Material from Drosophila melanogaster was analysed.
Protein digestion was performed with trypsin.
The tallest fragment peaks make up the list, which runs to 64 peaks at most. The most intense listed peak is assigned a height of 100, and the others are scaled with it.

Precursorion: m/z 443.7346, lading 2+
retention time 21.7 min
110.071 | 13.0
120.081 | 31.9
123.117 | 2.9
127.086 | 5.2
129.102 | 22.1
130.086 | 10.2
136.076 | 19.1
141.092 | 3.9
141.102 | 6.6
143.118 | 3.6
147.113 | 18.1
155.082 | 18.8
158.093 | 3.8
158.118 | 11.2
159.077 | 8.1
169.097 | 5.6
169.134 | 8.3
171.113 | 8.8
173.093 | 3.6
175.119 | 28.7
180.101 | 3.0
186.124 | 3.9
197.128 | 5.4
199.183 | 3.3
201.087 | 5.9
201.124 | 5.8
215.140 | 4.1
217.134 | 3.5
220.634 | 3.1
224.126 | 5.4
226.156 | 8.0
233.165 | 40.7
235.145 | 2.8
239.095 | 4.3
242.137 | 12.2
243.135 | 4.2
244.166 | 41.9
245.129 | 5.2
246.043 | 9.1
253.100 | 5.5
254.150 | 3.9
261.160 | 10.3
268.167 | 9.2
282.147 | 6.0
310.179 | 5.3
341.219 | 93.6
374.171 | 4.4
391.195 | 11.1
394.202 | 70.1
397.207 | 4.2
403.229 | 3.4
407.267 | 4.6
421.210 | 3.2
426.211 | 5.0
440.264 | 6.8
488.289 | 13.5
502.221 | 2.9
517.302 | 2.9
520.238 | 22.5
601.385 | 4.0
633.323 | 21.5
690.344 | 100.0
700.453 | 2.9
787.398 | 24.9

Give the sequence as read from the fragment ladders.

Precursor at m/z 443.7346 and 2+, hence neutral mass 885.455 Da.

The y-ion series, read from the C-terminus, with a start of 19.018 (water plus a proton):
y1 175.119: +156.101 = R
y3 391.195: +216.076 = a gap that fits C + L/I, or D + T, or E + S (order open)
y4 520.238: +129.043 = E
y5 633.323: +113.085 = L/I
y6 690.344: +57.021 = G
y7 787.398: +97.054 = P
Remaining mass between the last y ion and MH+: 99.06 = V

b series, reading in from the N-terminus, initial value a proton (1.007):
b2 197.128: +196.121 = a gap that fits P + V (order open)
b3 254.150: +57.022 = G

These singly charged ions give only part of the sequence: VPGLE(216.076 Da)R. Leu and Ile weigh the same, so both are written L.

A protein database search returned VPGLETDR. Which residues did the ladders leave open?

TD accounts for the 216.076 gap (calc. 216.075).
Calculated mass 885.456 Da; observed 885.455 Da.

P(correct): 0.99
Labelled peaks:
m/z 158.09: y1-NH3
m/z 169.13: a2
m/z 175.12: y1
m/z 197.13: b2
m/z 226.16: a3
m/z 254.15: b3
m/z 268.17: int. PGL
m/z 374.17: y3-NH3
m/z 391.20: y3
m/z 394.20: y7^2
m/z 397.21: int. PGLE
m/z 520.24: y4
m/z 633.32: y5
m/z 690.34: y6
m/z 787.40: y7